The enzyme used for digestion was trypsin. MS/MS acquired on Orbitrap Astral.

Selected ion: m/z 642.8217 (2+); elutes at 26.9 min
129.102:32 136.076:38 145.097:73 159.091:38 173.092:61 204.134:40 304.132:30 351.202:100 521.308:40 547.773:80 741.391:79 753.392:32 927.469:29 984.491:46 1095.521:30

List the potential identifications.
TAQGWGYAVFGK
Confidence: 0.99

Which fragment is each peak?
  204.134 y2+ +GK
  351.202 y3+ +F
  521.308 y5+ +AV
  741.391 y7+ +GY
  927.469 y8+ +W
  984.491 y9+ +G
  173.092 b2+ +TA
  129.102 y1-H2O+
  1095.521 y10-NH3+
  145.097 a2+
  136.076 immonium Y
  159.091 immonium W

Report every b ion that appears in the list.
b2.

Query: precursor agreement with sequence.
The calculated value is m/z 642.8222, and the resulting error is -0.8 ppm.

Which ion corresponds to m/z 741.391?
The ion y7+ accounts for m/z 741.391: the last 7 residues (GYAVFGK), charge 1+.

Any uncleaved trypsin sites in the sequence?
No, none.